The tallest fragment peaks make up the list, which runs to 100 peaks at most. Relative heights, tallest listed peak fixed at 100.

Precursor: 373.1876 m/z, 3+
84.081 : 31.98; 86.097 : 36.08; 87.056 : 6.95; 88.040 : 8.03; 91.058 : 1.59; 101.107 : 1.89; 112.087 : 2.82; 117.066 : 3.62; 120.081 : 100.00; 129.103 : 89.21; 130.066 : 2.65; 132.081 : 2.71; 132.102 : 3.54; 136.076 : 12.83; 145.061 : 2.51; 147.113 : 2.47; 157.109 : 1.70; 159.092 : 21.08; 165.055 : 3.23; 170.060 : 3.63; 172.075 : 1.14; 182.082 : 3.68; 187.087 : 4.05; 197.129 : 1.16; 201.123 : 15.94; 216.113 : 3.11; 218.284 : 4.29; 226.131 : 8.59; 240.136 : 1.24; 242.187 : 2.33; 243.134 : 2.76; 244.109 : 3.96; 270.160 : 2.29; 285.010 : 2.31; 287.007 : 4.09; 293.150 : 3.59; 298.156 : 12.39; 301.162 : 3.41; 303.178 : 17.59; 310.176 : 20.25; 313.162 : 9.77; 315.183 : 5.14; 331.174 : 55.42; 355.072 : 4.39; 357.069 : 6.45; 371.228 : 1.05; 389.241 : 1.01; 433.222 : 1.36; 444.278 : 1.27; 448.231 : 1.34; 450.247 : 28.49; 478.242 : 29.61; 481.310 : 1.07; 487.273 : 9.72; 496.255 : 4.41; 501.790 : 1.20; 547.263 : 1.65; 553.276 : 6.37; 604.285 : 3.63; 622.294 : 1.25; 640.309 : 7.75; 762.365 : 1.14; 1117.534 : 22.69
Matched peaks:
182.082 → y1 +Y
310.176 → y2 +K
496.255 → y3 +W
553.276 → y4 +G
640.309 → y5 +S
331.174 → b3 +RSS
478.242 → b4 +F
622.294 → b6 +SG
293.150 → y2-NH3
226.131 → b2-H2O
313.162 → b3-H2O
547.263 → b5-H2O
604.285 → b6-H2O
303.178 → a3
450.247 → a4
117.066 → internal SG-CO
145.061 → internal SG
216.113 → internal GW-CO
244.109 → internal GW
315.183 → internal WK
84.081 → imm. K-NH3
101.107 → imm. K
112.087 → imm. R-NH3
120.081 → imm. F
136.076 → imm. Y
159.092 → imm. W
Best hit: RSSFSGWKY (confident, 99%)
PTMs: none | Theoretical neutral mass: 1116.5352 Da | Mass error: +5.1 ppm | Matched intensity: 59% | Bond coverage: 6 of 8 | From protein: Testis-expressed protein 10 (TEX10, Q9NXF1) | Organism: Homo sapiens | Precursor neutral mass: 1116.541 Da | Order taken from the database: R1-S3

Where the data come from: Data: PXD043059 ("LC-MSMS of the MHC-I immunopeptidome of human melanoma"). The sample analysed here came from Homo sapiens. Experimental condition: extract: MHC class I immunoprecipitated peptides. The analysis was done without digesting the sample with a protease. The mass spectrometer was orbitrap.